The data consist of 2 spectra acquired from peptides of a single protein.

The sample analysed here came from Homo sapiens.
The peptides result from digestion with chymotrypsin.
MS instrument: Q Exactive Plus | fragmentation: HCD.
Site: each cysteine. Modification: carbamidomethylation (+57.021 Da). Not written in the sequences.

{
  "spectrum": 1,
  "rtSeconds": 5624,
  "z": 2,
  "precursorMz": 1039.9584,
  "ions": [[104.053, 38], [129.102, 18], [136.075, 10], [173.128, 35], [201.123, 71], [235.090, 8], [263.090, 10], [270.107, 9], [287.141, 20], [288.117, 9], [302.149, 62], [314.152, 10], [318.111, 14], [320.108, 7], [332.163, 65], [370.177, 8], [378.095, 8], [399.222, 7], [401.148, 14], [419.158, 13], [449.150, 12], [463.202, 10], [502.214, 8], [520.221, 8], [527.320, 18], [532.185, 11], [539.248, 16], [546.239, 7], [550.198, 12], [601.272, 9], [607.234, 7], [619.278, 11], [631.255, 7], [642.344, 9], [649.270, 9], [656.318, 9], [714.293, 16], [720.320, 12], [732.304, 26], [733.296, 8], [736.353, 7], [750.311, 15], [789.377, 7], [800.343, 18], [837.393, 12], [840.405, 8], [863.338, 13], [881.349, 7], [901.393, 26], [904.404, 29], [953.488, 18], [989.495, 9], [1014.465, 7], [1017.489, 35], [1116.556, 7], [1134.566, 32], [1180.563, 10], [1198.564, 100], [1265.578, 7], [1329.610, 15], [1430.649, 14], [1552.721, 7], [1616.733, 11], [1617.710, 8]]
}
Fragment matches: {"y6+": 800.343, "y7+": 901.393, "y8+": 1014.465, "y10+": 1198.564, "y11+": 1329.610, "y12+": 1430.649, "y14+": 1616.733, "b2+": 201.123, "b3+": 332.163, "b4+": 463.202, "b5+": 520.221, "b6+": 649.270, "b7+": 750.311, "b8+": 881.349, "y6-CH4SO+": 736.353, "y7-CH4SO+": 837.393, "y10-CH4SO+": 1134.566, "y10-H2O+": 1180.563, "y14-CH4SO+": 1552.721, "b3-H2O+": 314.152, "b5-H2O+": 502.214, "b6-H2O+": 631.255, "b7-H2O+": 732.304, "b8-H2O+": 863.338, "a2+": 173.128, "int. GET-H2O": 270.107, "int. GET": 288.117, "int. MGE": 318.111, "int. MMG": 320.108, "int. DM[+15.9949]D": 378.095, "int. PSIT": 399.222, "int. MGET": 419.158, "int. MMGE": 449.150, "int. PSITK": 527.320, "int. PSITKD": 642.344, "Imm-M": 104.053, "Imm-Y": 136.075}
Possible peptides:
* SLMMGETMPSITKDM[+15.9949]DLY: high, 99%

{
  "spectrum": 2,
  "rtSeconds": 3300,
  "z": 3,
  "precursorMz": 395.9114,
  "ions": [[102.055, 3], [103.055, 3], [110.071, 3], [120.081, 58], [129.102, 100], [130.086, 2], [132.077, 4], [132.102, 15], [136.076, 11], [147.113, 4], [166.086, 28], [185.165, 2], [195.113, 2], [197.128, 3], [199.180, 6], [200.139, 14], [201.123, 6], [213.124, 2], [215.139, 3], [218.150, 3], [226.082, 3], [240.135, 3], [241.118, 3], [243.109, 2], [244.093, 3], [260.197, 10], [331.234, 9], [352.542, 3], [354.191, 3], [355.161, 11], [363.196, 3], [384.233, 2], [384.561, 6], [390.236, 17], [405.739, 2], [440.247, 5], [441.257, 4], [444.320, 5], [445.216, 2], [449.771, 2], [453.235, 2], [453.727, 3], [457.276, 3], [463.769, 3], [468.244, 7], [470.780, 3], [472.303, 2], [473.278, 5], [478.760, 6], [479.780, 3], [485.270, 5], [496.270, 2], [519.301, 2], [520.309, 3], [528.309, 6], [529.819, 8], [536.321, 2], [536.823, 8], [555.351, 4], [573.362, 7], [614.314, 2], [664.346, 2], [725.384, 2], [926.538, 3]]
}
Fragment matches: {"y1+": 132.102, "y2+": 260.197, "y3+": 331.234, "y4+": 444.320, "y5+": 573.362, "b4+": 485.270, "b8+": 926.538, "b8++": 463.769, "y5-H2O+": 555.351, "y9-H2O++": 520.309, "b2-H2O+": 240.135, "b2-NH3+": 241.118, "b3-NH3+": 355.161, "b4-NH3+": 468.244, "b6-NH3+": 725.384, "b6-NH3++": 363.196, "b9-NH3++": 519.301, "a4+": 457.276, "prec-NH3+++": 390.236, "Imm-E": 102.055}
Possible peptides:
* KENLKEIAKL: high, 99%

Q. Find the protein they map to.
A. Methylmalonate-semialdehyde/malonate-semialdehyde dehydrogenase [acylating], mitochondrial (ALDH6A1, Q02252).

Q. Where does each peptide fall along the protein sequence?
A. KENLKEIAKL (113-122), SLMMGETMPSITKDMDLY (153-170).

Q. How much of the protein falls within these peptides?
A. Out of 535 residues, 28; that is 5%.